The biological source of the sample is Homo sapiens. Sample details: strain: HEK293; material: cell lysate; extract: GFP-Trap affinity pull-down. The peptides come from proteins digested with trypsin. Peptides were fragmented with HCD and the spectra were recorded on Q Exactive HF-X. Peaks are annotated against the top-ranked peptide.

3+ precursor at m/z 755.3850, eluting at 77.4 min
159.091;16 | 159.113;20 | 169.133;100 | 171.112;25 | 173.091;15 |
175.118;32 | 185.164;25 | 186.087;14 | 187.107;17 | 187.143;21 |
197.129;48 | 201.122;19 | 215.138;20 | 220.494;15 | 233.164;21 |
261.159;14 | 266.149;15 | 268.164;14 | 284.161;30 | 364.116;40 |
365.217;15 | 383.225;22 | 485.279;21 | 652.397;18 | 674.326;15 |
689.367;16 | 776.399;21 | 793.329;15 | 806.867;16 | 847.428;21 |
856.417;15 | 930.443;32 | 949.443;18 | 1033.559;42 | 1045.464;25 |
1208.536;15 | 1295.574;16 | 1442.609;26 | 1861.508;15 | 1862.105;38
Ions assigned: {"y_5": 674.326, "y_8 +GAQ": 930.443, "y_9 +D": 1045.464, "y_10 +Y": 1208.536, "y_11 +S": 1295.574, "y_12 +F": 1442.609, "y_14 2+ +GI": 806.867, "y_15 2+ +V": 856.417, "y_17 2+ +SV": 949.443, "b_2 +AV": 171.112, "b_3 +P": 268.164, "b_7": 652.397, "internal PVS-H2O": 266.149, "internal PVS": 284.161, "internal VPVS": 383.225}
Ranking: {"AVPVSVVGIFSYDGAQDQFHK": "99%"}
Mods: none; Chemical formula: C104H154N26O31; Monoisotopic mass: 2263.1273 Da; Precursor error: +2.6 ppm; Explained intensity: 32%; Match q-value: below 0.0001; Protein: Selenocysteine insertion sequence-binding protein 2 (SECISBP2, Q96T21); Organism: Homo sapiens; Measured neutral mass: 2263.133 Da